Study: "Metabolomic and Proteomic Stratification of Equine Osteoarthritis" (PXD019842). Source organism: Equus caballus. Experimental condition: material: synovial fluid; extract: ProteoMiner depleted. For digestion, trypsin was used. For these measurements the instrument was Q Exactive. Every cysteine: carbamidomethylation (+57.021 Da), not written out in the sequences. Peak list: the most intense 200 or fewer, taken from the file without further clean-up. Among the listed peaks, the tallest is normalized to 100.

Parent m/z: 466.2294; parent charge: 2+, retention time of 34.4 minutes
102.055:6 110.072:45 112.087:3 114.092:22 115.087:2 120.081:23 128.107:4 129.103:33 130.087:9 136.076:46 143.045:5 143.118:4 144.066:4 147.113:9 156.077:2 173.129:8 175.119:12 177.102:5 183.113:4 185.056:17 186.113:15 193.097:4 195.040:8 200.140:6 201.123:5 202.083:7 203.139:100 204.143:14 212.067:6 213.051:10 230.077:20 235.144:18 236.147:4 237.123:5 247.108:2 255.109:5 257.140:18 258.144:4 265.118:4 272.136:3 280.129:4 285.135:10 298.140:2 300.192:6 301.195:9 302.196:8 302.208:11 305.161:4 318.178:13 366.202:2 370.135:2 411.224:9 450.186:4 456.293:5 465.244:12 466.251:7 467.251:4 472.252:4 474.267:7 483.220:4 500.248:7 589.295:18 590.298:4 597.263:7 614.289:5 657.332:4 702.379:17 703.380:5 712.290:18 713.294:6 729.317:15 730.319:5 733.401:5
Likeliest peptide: DNLDRDIA (confidence 99%)
Formula: C37H62N12O16
Cleavages seen: 5 of 7
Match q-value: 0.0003
Protein: Prothrombin (F2, F7BFJ1)
Organism: Equus caballus
Measured neutral mass: 930.444 Da
Cleavage: one end was not made by the enzyme
Order not shown by the fragments: D1-N2, I7-A8
Annotation: 112.09 (immonium R-NH3) | 202.08 (a2+) | 203.14 (y2+) | 204.14 (y2+ iso1) | 212.07 (b2-H2O+) | 213.05 (b2-NH3+) | 230.08 (b2+) | 474.27 (y4+) | 500.25 (internal-LDRD) | 589.30 (y5+) | 590.30 (y5+ iso1) | 597.26 (b5-NH3+) | 614.29 (b5+) | 702.38 (y6+) | 703.38 (y6+ iso1) | 712.29 (b6-NH3+) | 713.29 (b6-NH3+ iso1) | 729.32 (b6+) | 730.32 (b6+ iso1)